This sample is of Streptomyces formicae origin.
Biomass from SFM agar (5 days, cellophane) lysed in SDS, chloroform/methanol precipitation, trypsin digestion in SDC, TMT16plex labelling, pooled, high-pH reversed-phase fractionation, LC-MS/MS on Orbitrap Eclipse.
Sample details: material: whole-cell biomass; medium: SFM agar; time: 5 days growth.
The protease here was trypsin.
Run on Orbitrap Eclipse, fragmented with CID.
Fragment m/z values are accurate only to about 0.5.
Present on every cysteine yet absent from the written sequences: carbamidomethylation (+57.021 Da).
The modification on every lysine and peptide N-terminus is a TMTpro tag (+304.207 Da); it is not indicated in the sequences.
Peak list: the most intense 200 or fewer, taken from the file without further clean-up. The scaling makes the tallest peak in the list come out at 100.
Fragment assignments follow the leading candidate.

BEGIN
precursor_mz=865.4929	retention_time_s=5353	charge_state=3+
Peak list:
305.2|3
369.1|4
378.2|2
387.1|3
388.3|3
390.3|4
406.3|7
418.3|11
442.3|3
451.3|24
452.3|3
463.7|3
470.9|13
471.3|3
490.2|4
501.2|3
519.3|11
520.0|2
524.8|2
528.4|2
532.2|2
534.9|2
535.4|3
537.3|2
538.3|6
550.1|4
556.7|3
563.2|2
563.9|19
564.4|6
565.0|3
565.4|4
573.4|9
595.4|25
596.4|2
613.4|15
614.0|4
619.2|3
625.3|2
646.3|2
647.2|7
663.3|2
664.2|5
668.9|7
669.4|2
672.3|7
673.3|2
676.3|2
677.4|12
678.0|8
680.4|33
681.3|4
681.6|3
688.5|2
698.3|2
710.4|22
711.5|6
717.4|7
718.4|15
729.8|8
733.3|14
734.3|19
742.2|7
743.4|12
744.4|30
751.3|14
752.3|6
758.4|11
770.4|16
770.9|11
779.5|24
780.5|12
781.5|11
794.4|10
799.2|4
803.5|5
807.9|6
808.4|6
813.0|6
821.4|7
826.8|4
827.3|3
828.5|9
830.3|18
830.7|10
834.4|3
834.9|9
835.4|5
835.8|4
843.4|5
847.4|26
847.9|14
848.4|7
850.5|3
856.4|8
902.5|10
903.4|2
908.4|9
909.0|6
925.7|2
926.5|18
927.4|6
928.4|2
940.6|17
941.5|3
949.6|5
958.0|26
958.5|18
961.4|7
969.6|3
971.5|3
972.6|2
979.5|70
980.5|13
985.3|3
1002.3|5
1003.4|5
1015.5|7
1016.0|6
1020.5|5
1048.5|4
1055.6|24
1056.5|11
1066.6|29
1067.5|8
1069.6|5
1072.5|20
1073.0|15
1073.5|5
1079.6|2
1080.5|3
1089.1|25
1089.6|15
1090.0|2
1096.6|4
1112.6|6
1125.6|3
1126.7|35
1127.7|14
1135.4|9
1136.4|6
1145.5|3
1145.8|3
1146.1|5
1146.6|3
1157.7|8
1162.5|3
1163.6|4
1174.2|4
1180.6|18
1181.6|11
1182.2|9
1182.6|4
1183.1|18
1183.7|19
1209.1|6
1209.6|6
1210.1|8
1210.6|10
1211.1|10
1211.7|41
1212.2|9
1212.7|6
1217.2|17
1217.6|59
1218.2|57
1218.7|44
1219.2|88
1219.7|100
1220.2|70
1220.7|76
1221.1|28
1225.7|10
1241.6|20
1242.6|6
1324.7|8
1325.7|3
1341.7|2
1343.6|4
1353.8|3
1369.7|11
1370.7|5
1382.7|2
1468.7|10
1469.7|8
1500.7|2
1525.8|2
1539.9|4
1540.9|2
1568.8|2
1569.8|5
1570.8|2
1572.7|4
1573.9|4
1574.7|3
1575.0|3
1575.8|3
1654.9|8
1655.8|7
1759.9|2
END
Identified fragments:
418.3 → b(1)
451.3 → y(1)
452.3 → y(1) M+1
470.9 → y(3)²⁺
563.9 → y(5)²⁺
613.4 → y(6)²⁺
677.4 → y(7)²⁺ or y(13)³⁺
680.4 → b(3)
681.3 → b(3) M+1
770.4 → y(9)²⁺
779.5 → b(4)
780.5 → b(4) M+1
834.9 → y(10)²⁺
847.4 → b(13)-H2O²⁺
856.4 → b(13)²⁺
908.4 → y(11)²⁺ or b(5)-H2O
926.5 → b(5)
927.4 → b(5) M+1
940.6 → y(3)
941.5 → y(3) M+1
958.0 → y(12)²⁺
1055.6 → b(6)
1056.5 → b(6) M+1
1069.6 → y(4)
1072.5 → b(14)²⁺
1089.1 → y(14)²⁺
1112.6 → b(7)
1126.7 → y(5)
1127.7 → y(5) M+1
1225.7 → y(6)
1241.6 → b(8)
1242.6 → b(8) M+1
1353.8 → y(7)
1369.7 → b(9)
1370.7 → b(9) M+1
1468.7 → b(10)
1469.7 → b(10) M+1
1525.8 → b(11)
1539.9 → y(9)
1540.9 → y(9) M+1
1654.9 → b(12)
1655.8 → b(12) M+1
Peptide call: LFDVFEGEQVGEGKK
Est. probability: 0.99
Mods: only the fixed ones
Molecular formula: C100[13C]21H191N21[15N]6O34
Calculated monoisotopic mass: 2593.4573 Da
Cleavages seen: 13 of 14
Protein: Phenylalanine--tRNA ligase beta subunit (pheT, A0A291Q3X9)
Position in protein: 781-795
Protein's organism: Streptomyces formicae
Stretches of unproven order: F2-D3